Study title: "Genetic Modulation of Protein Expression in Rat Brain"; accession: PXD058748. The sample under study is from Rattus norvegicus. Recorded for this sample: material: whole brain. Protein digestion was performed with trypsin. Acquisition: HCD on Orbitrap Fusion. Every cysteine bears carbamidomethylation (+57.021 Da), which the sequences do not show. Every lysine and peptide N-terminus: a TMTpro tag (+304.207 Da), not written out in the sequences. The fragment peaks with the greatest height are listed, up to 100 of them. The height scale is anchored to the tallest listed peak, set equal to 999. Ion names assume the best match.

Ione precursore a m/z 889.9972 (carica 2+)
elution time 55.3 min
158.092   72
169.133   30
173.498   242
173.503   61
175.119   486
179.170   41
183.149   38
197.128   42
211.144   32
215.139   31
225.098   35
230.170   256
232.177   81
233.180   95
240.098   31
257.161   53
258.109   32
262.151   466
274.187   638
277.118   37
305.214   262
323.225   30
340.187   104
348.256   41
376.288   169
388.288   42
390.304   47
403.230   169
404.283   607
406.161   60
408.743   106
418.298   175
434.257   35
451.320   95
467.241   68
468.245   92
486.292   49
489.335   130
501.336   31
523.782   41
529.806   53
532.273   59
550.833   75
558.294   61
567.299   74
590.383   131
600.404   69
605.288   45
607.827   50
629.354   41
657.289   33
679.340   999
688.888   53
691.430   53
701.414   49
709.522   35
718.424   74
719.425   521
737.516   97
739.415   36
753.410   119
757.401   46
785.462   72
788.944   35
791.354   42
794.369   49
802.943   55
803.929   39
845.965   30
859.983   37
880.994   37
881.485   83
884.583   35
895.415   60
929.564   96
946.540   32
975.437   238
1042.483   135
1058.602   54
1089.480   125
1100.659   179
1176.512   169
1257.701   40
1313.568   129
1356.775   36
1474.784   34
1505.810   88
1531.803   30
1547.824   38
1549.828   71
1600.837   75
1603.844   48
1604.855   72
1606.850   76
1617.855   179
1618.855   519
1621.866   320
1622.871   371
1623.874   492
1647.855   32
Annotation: 175.119 -> y1 +R, 274.187 -> y2 +V, 403.230 -> y3 +E, 532.273 -> y4 +E, 679.340 -> y5 +F, 794.369 -> y6 +D, 895.415 -> y7 +T, 1042.483 -> y8 +F, 737.516 -> b1 +K, 884.583 -> b2 +F, 1100.659 -> b4 +TD, 550.833 -> b4^2+, 688.888 -> b6^2+ +FE, 1505.810 -> b7 +E, 753.410 -> b7^2+, 802.943 -> b8^2+ +V, 158.092 -> y1-NH3, 257.161 -> y2-NH3, 709.522 -> a1, 880.994 -> precursor-H2O^2+, 881.485 -> precursor-NH3^2+, 406.161 -> int. FEE, 305.214 -> tag ion
Peptide candidates:
#1 KFTDFEEVR	confident, 99%
PTMs: only the fixed ones | Precursor mass error: -3.4 ppm | Backbone bonds with an ion: 8 of 8 | From protein: Dynamin-1 (Dnm1, P21575) | Precursor neutral mass: 1777.980 Da | Order not shown by the fragments: none
Looks chimeric with: LATEPLEQAVHSNPSGEEVDSR (3+, m/z 890.45): 262.151 -> y2, 489.335 -> b2, 590.383 -> b3, 605.288 -> y5, 719.425 -> b4, 791.354 -> y7, 929.564 -> b6, 975.437 -> y9, 1058.602 -> b7, 1089.480 -> y10, 1176.512 -> y11, 1257.701 -> b9, 1313.568 -> y12, 1356.775 -> b10